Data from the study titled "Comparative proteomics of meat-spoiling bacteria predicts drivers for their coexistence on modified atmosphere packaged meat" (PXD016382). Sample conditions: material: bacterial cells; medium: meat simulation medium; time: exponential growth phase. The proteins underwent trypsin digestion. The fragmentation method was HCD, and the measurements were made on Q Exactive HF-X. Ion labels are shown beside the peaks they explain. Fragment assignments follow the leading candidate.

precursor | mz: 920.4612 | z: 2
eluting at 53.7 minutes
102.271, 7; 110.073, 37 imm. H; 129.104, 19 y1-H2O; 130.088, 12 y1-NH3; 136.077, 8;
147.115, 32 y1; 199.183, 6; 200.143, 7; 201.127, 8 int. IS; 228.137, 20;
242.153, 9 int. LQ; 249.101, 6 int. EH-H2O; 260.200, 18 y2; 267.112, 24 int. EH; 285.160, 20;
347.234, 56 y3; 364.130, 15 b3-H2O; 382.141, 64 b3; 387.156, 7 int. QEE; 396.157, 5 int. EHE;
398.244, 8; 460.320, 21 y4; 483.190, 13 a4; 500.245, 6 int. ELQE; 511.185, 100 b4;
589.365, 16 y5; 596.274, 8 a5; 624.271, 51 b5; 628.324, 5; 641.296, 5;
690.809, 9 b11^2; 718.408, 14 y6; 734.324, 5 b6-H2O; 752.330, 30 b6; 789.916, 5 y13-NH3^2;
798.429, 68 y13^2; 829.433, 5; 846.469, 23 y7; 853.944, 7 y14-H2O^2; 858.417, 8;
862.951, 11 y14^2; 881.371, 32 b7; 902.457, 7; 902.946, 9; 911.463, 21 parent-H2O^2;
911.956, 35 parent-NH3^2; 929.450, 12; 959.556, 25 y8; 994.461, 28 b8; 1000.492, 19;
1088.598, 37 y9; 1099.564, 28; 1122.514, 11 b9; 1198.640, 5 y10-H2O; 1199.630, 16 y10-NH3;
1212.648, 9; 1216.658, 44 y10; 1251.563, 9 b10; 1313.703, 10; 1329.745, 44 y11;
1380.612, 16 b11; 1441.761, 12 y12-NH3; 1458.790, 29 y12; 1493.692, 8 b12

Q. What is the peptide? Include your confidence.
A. DEHELQEIQEEISLK
Certainty: almost certain, 99%
Other possibilities: none close

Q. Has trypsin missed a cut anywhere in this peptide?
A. The peptide contains none.

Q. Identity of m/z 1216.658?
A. Ion: y10. m/z: 1216.658. Corresponds to the last 10 residues (QEIQEEISLK), charge 1+.